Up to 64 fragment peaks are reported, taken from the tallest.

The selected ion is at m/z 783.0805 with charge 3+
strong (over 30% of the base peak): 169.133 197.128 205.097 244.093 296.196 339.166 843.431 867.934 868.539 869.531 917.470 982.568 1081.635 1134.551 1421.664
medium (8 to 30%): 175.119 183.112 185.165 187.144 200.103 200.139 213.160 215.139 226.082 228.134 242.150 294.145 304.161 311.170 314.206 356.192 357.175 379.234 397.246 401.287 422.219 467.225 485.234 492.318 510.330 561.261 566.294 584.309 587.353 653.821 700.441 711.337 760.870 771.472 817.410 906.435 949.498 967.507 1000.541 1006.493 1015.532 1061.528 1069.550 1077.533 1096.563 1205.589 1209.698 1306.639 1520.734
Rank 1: FGLPVVTLVDTAGAYPGKGAEER, 99%
Modifications: none; Theoretical neutral mass: 2346.2220 Da; Source protein: Acetyl-coenzyme A carboxylase carboxyl transferase subunit alpha (accA, Q5LME7); Position in protein: 150-172; Residues the ladder does not order: F1-G2, P4-V5, P16-K18, G19-E21
Identified fragments:
843.431: y8
296.196: internal PVV
1134.551: y11
917.470: y18(2+)
867.934: y17(2+)
205.097: b2
1421.664: y14
760.870: y15(2+)
1006.493: y9
175.119: y1
1205.589: y12
422.219: y8(2+)
1015.532: y20(2+)
1306.639: y13
817.410: y16(2+)
561.261: y5
711.337: y14(2+)
304.161: y2
653.821: y13(2+)
1520.734: y15
397.246: internal PVVT
510.330: internal PVVTL
1077.533: y10
949.498: b20-NH3(2+)
314.206: internal VTL
200.103: internal AGA
Further peaks fit a co-eluting peptide: ENLQVNPALADLLR (2+), giving b2 244.093, b3 357.175, y3 401.287, b4 485.234, y5 587.353, y7 771.472, y9 982.568, y10 1081.635, y11 1209.698

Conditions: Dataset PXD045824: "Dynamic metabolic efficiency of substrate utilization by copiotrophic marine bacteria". The study's record names Alteromonas macleodii and Ruegeria pomeroyi DSS-3. The sample: strain: DSS-3; material: cells; medium: acetate. The peptides result from digestion with trypsin. Acquired on Orbitrap Fusion.